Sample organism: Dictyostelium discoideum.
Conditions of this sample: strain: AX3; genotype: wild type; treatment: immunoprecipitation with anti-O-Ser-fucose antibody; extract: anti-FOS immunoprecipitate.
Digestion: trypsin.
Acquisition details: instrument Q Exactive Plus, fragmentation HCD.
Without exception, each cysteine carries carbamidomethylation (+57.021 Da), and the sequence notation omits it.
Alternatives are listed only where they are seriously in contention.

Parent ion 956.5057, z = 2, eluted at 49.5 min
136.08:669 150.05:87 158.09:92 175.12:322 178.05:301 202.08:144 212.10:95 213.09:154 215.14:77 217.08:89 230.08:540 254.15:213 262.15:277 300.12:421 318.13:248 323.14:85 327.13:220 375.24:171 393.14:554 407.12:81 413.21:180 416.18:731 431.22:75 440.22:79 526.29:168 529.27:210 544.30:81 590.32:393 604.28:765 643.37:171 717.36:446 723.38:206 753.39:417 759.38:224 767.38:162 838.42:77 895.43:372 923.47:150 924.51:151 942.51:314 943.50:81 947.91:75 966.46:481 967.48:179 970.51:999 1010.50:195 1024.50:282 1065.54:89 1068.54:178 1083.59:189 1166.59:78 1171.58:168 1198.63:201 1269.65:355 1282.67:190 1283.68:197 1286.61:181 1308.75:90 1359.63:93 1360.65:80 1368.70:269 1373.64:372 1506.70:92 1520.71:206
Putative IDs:
* SETILVADLPGVLPNDMK, 99%
Theoretical neutral mass: 1911.0023 Da | Bonds covered: 10 of 17 | Protein: Small heat shock protein hspL (hspL, Q55GH8) | Residues: 35-52 | Protein's organism: Dictyostelium discoideum | Measured neutral mass: 1910.997 Da | Order not shown by the fragments: S1-E2, P10-V12, P14-K18
Peaks accounted for:
604.28 → y(5)
717.36 → y(6)
970.51 → y(9)
1083.59 → y(10)
1198.63 → y(11)
1269.65 → y(12)
1368.70 → y(13)
217.08 → b(2)
318.13 → b(3)
431.22 → b(4)
544.30 → b(5)
643.37 → b(6)
942.51 → b(9)
1308.75 → b(13)
300.12 → b(3)-H2O
413.21 → b(4)-H2O
526.29 → b(5)-H2O
924.51 → b(9)-H2O
254.15 → int PGV
327.13 → int PND
440.22 → int LPND